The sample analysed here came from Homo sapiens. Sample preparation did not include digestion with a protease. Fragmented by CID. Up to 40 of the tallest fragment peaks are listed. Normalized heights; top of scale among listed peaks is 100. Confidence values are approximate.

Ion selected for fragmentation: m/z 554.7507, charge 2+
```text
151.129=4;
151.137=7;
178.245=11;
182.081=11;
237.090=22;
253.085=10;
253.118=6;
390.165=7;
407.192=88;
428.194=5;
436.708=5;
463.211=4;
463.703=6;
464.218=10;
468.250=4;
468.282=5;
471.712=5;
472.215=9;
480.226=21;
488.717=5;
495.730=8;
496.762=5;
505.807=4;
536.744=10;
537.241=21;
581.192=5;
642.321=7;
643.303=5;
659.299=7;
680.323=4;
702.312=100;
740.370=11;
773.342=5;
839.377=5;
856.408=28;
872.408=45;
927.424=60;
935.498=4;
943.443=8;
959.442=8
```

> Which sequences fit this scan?
FHM[Oxidation]VQNVSM 99%

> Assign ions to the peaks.
237.09 (y2), 428.19 (b7-NH3²⁺), 436.71 (b7²⁺), 471.71 (b8-NH3²⁺), 472.22 (y8-H2O²⁺), 480.23 (b8²⁺), 659.30 (b5), 773.34 (b6), 872.41 (b7), 959.44 (b8)

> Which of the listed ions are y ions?
y2.

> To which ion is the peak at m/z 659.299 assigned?
Ion: b5. m/z: 659.299. Corresponds to the first 5 residues (FHMVQ), charge 1+.

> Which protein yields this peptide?
Plexin-D1 (PLXND1, Q9Y4D7), residues 1094 to 1102.

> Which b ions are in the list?
b5, b6, b7 and b8.